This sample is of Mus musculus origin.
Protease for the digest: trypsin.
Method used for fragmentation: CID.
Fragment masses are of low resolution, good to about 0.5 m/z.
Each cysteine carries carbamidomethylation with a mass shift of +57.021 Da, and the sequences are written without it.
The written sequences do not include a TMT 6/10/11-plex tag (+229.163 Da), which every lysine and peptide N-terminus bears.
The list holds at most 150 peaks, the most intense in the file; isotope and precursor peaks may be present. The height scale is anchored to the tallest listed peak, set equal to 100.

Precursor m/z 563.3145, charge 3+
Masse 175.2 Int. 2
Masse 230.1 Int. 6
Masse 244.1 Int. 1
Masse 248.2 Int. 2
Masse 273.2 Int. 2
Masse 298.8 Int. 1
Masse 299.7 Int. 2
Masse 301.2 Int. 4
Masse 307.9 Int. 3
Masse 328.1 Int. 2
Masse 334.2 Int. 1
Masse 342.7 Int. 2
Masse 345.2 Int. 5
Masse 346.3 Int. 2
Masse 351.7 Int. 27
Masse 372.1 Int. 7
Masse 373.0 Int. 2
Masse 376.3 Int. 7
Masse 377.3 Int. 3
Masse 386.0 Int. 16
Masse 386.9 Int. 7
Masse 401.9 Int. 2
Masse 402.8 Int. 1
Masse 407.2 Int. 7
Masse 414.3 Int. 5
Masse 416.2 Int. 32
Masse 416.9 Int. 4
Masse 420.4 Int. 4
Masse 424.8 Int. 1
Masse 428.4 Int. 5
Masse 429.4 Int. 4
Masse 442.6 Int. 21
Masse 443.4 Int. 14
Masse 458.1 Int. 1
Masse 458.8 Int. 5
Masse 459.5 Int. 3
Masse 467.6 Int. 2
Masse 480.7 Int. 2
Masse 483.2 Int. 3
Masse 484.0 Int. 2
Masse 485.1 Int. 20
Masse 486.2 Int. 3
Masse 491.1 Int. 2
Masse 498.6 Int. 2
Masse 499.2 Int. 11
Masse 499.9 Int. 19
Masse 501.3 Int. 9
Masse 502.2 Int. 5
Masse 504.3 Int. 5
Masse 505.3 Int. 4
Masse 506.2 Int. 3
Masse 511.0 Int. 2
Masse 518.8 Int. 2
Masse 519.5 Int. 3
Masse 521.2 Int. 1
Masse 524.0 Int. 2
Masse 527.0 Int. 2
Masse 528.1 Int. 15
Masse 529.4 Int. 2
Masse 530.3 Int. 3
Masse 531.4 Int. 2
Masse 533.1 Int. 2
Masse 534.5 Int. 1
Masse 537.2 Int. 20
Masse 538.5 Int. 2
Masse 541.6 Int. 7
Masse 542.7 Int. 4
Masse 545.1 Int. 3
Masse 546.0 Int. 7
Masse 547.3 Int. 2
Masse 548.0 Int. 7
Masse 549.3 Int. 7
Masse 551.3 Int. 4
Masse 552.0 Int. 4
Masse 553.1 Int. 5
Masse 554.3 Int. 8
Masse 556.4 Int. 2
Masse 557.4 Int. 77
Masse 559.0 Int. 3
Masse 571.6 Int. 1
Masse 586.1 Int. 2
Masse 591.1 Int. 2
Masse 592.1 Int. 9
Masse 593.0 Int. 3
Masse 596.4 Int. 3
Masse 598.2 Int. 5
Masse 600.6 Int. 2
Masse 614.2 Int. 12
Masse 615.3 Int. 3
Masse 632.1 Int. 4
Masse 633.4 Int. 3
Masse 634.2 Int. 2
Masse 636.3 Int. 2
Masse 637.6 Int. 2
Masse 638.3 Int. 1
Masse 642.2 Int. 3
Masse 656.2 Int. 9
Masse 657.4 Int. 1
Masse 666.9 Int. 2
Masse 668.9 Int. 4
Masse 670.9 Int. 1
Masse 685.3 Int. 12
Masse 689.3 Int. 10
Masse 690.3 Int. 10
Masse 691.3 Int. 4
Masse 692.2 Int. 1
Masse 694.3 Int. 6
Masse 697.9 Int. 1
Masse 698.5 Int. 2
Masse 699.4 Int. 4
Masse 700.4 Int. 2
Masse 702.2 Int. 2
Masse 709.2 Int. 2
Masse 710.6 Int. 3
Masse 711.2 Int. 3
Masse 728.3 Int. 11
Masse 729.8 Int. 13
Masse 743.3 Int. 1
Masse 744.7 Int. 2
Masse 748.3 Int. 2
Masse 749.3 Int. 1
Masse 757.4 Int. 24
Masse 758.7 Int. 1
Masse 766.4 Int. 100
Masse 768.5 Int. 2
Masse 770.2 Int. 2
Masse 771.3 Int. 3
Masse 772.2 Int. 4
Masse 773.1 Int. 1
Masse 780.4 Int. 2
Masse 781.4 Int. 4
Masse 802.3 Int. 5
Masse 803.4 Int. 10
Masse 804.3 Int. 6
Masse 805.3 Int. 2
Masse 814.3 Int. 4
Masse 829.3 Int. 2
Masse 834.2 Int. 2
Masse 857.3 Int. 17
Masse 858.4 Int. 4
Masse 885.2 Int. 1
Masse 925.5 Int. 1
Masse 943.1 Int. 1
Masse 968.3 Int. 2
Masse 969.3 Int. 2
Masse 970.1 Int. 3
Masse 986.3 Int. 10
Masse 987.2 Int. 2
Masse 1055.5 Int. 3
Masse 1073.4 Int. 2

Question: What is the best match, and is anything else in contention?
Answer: ALSLNEESLGNRR, probability 99%

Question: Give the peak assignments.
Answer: 702.2 -> y6, 351.7 -> y6^2, 416.2 -> y7^2, 414.3 -> b2, 501.3 -> b3, 614.2 -> b4, 728.3 -> b5, 857.3 -> b6, 986.3 -> b7, 537.2 -> b8^2, 757.4 -> b12^2, 528.1 -> b8-H2O^2, 386.0 -> a2, 485.1 -> y4-NH3 or b7-H2O^2, 685.3 -> y12-H2O^2 or y6-NH3, 557.4 -> parent-H2O^3, 858.4 -> b6 isotope, 987.2 -> b7 isotope

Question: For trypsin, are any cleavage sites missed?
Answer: missed=1; after R12.